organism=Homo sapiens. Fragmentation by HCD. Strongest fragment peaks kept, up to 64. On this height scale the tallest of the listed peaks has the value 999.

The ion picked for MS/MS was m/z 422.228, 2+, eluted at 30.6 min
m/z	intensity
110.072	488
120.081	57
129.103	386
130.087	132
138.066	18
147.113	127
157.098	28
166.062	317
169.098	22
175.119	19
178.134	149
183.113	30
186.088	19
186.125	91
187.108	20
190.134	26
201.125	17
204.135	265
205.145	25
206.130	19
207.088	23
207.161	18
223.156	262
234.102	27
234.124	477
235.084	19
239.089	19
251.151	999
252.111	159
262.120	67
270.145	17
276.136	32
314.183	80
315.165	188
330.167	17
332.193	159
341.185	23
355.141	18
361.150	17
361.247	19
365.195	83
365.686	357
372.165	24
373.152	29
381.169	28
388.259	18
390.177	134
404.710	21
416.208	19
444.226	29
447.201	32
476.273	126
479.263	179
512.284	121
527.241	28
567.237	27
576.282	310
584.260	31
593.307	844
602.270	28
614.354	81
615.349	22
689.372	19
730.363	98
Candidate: LHNFQGK (99%)
Mods: none; Formula: C38H58N12O10; Calculated mass: 842.4399 Da; Bonds covered: 6 of 6; Observed mass: 842.441 Da; Residues the ladder does not order: none
Peak assignments:
y1 +K 147.113
y2 +G 204.135
y3 +Q 332.193
y4 +F 479.263
y5 +N 593.307
y6 +H 730.363
y6²⁺ 365.686
b2 +LH 251.151
b3 +N 365.195
y1-H2O 129.103
y1-NH3 130.087
y2-H2O 186.125
y2-NH3 187.108
y3-H2O 314.183
y3-NH3 315.165
y5-NH3 576.282
a2 223.156
internal-QG 186.088
internal-NF-CO 234.124
internal-HN 252.111
internal-NF 262.120
internal-FQ 276.136
internal-NFQ 390.177
internal-NFQG 447.201
internal-HNFQ 527.241
Imm-H 110.072
Imm-F 120.081